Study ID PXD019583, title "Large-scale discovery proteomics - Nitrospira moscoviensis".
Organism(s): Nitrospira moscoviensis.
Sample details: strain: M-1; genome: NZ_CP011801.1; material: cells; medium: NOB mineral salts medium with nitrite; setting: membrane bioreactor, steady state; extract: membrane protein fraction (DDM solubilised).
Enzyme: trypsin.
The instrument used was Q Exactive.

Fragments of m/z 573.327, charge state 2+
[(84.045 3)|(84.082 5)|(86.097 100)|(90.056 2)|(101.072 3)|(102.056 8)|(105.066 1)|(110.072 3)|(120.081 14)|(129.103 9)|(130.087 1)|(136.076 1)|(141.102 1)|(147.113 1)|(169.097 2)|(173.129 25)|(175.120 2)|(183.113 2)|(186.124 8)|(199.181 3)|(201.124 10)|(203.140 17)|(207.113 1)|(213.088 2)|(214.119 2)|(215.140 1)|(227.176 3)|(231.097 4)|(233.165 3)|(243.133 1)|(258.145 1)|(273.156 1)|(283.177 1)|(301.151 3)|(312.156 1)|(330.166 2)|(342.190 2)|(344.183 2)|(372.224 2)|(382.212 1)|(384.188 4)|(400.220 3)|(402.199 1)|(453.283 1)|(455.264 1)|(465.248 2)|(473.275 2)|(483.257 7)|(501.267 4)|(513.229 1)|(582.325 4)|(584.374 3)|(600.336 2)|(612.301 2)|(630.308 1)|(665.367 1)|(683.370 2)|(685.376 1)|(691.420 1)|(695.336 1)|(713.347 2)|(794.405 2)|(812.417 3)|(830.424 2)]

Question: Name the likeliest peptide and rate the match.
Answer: TVGSGVVTEILA - 0.99

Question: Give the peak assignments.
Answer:
- immonium E-H2O, 84.045
- immonium L/I, 86.097
- y1, 90.056
- immonium E, 102.056
- a2, 173.129
- b2-H2O, 183.113
- IL-CO internal, 199.181
- b2, 201.124
- y2, 203.140
- TE-H2O internal, 213.088
- EI-CO internal, 215.140
- IL internal, 227.176
- TE internal, 231.097
- EI internal, 243.133
- b3, 258.145
- VGSG internal, 301.151
- VTE-H2O internal, 312.156
- VTE internal, 330.166
- TEI internal, 344.183
- b5-H2O, 384.188
- b5, 402.199
- a6, 473.275
- b6-H2O, 483.257
- b6, 501.267
- b7-H2O, 582.325
- b7, 600.336
- b8-H2O, 683.370
- b9-H2O, 812.417
- b9, 830.424

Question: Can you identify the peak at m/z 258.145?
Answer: The annotation at m/z 258.145 is b3, which stands for the first 3 residues (TVG), charge 1+.